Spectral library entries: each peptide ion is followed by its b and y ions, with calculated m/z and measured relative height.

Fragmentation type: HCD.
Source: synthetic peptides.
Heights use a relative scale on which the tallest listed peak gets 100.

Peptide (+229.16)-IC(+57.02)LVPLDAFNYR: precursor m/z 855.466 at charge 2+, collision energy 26
[175.119,10](y1) [338.182,4](y2) [343.254,41](b1) [452.225,2](y3)
[503.285,15](b2) [599.294,2](y4) [616.369,27](b3) [670.331,100](y5)
[715.437,84](b4) [785.358,3](y6) [812.490,1](b5) [925.574,3](b6)
[995.495,60](y8) [1040.601,63](b7) [1094.563,13](y9) [1111.638,6](b8)
[1207.647,8](y10) [1258.707,4](b9) [1367.678,27](y11) [1372.750,3](b10)
[1535.813,3](b11)

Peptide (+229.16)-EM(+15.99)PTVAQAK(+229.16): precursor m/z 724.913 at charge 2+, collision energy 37
[359.213,100](b1) [376.276,44](y1) [447.313,44](y2) [472.292,4](y7++)
[506.248,31](b2) [575.371,36](y3) [646.409,69](y4) [704.349,6](b4)
[745.477,35](y5) [803.417,11](b5) [846.525,10](y6) [874.454,8](b6)
[943.577,88](y7) [1002.513,6](b7) [1090.613,4](y8)

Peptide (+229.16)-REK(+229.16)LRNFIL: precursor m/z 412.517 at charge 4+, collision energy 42
[132.102,100](y1) [193.639,48](b1++) [245.186,9](y2) [258.161,13](b2++)
[291.529,22](b3+++) [329.223,43](b4+++) [378.252,9](y7+++) [381.257,65](b5+++)
[386.271,13](b1) [419.271,91](b6+++) [421.266,9](y8+++) [436.790,17](b3++)
[468.294,78](b7+++) [493.332,48](b4++) [515.314,22](b2) [628.404,13](b6++)
[631.395,17](y8++) [662.398,9](y5)

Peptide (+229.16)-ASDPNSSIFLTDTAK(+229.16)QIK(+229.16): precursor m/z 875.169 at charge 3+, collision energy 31
[301.207,9](b1) [376.276,23](y1) [388.239,5](b2) [487.842,5](y4++)
[489.360,9](y2) [503.266,100](b3) [523.360,5](y5++) [573.884,45](y6++)
[617.418,9](y3) [631.398,5](y7++) [681.922,5](y8++) [738.464,5](y9++)
[811.998,9](y10++) [888.426,9](b7) [1001.510,9](b8) [1004.044,5](b15++)
[1061.120,36](y15++) [1068.073,5](b16++) [1362.836,5](y8)

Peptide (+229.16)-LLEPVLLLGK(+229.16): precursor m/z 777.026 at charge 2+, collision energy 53
[343.254,100](b1) [376.276,10](y1) [433.297,18](y2) [456.338,35](b2)
[546.381,9](y3) [585.381,26](b3) [659.465,3](y4) [682.434,9](b4)
[772.549,2](y5) [781.502,6](b5) [894.586,1](b6)

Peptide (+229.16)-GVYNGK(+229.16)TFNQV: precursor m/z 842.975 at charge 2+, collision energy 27
[246.145,3](y2) [287.192,8](b1) [360.188,4](y3) [386.260,30](b2)
[539.326,15](b6++) [549.323,12](b3) [589.850,19](b7++) [663.366,38](b4)
[720.406,52](b9++) [784.435,100](b10++) [1022.583,11](y7) [1077.646,3](b6)
[1136.626,8](y8) [1299.689,16](y9)

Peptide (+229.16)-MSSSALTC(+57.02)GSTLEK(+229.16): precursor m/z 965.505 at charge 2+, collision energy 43
[361.211,71](b1) [376.276,100](y1) [448.243,47](b2) [505.318,38](y2)
[535.275,46](b3) [618.402,22](y3) [622.307,76](b4) [693.344,91](b5)
[719.450,14](y4) [806.428,34](b6) [863.504,19](y6) [907.476,10](b7)
[1023.534,6](y7) [1067.506,4](b8) [1124.582,7](y8)

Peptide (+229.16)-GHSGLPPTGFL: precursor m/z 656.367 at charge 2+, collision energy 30
[132.102,1](y1) [279.170,4](y2) [336.192,1](y3) [341.198,20](b5++)
[389.724,17](b6++) [424.251,6](b2) [438.250,2](b7++) [488.774,4](b8++)
[511.283,3](b3) [517.285,16](b9++) [534.292,7](y5) [568.304,15](b4)
[590.819,8](b10++) [631.345,66](y6) [681.388,100](b5) [778.441,4](b6)
[976.541,2](b8) [1033.563,5](b9) [1180.631,1](b10)

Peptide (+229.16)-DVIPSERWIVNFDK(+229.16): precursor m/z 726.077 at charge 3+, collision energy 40
[345.197,62](b1) [376.276,100](y1) [444.266,61](b2) [491.303,15](y2)
[513.793,18](b7++) [557.350,83](b3) [606.832,3](b8++) [638.371,16](y3)
[653.877,11](y8++) [663.374,7](b9++) [741.434,8](b5) [752.414,27](y4)
[769.930,6](b11++) [810.441,26](y11++) [851.482,29](y5) [866.983,6](y12++)
[870.477,11](b6) [900.978,20](b13++) [916.517,16](y13++) [964.567,9](y6)
[1150.646,9](y7)

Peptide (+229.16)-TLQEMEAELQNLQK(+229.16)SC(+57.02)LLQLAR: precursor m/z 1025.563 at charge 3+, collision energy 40
[175.119,60](y1) [246.156,13](y2) [331.218,76](b1) [359.240,18](y3)
[444.302,42](b2) [487.299,24](y4) [572.361,55](b3) [600.383,21](y5)
[701.403,100](b4) [713.467,14](y6) [723.427,12](y10++) [779.969,13](y11++)
[832.444,50](b5) [836.990,7](y12++) [873.497,13](y7) [957.561,9](y14++)
[960.530,49](y8) [961.486,84](b6) [1022.083,10](y15++) [1032.523,53](b7)
[1057.601,12](y16++) [1058.080,19](b14++) [1161.566,81](b8) [1274.650,24](b9)
[1317.787,24](y9) [1402.708,16](b10) [1445.846,15](y10)

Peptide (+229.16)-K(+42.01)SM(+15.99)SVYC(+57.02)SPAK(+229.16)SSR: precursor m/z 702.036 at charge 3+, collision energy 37
[175.119,72](y1) [262.151,14](y2) [349.183,25](y3) [361.191,11](b4++)
[400.276,100](b1) [437.769,76](y6++) [481.285,18](y7++) [487.308,32](b2)
[561.300,15](y8++) [634.343,23](b3) [642.832,33](y9++) [692.366,60](y10++)
[721.375,31](b4) [735.882,33](y11++) [820.444,38](b5) [874.531,60](y6)
[961.563,35](y7) [1121.594,28](y8) [1284.657,22](y9)

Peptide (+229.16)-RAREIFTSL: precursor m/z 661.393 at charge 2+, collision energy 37
[132.102,38](y1) [219.134,100](y2) [320.182,15](y3) [371.730,83](b4++)
[386.271,44](b1) [428.272,32](b5++) [457.308,9](b2) [501.806,44](b6++)
[552.330,39](b7++) [595.846,91](b8++) [613.410,14](b3) [936.515,39](y8)
[1103.652,7](b7)